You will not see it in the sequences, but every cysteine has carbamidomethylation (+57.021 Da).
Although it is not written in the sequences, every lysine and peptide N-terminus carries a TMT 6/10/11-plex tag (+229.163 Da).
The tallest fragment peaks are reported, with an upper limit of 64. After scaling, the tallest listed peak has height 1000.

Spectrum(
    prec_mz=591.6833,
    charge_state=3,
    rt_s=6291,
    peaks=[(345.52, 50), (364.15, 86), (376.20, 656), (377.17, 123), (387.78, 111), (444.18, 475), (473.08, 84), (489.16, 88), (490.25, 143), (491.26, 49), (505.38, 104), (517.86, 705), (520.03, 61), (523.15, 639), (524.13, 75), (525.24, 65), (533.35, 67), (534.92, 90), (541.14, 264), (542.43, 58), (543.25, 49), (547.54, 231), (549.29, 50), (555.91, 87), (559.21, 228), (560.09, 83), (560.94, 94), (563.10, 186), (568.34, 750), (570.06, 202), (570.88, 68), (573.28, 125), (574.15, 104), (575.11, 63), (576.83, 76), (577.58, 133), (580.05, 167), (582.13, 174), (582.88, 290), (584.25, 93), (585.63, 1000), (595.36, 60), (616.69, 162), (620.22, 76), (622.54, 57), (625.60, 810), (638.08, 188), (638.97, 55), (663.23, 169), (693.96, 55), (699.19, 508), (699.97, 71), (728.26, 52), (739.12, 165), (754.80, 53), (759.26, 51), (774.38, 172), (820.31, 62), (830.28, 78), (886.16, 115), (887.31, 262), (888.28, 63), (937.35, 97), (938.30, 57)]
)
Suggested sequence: LGFQVIFTDFK (near certain)
Modified residues: only the fixed ones
Molecular formula: C81[13C]8H135N15[15N]2O20
Theoretical neutral mass: 1772.0278 Da
Precursor error: +0.1 ppm
Intensity explained: 63%
Bonds covered: 6 of 10
Organism: Mus musculus
Observed mass: 1772.028 Da
Stretches of unproven order: L1-V5
Matched peaks: 376.20 [y1], 377.17 [y1 iso1], 387.78 [b5++], 444.18 [b6++ or y5++], 517.86 [b7++], 523.15 [y2], 524.13 [y2 iso1], 559.21 [b8-H2O++], 568.34 [b8++], 585.63 [prec-H2O+++], 616.69 [b9-H2O++], 620.22 [y3-H2O], 625.60 [b9++], 638.08 [y3], 638.97 [y3 iso1], 699.19 [b10++], 739.12 [y4], 774.38 [b5], 886.16 [y5], 887.31 [b6], 888.28 [b6 iso1]

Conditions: The biological material was derived from Mus musculus. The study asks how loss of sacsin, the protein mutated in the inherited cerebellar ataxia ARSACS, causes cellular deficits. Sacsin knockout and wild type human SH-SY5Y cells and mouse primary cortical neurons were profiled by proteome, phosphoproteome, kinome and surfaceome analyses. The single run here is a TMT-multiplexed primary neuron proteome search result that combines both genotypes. The digesting enzyme was trypsin. The technique used to fragment the peptides was CID. Fragment masses are of low resolution, good to about 0.5 m/z.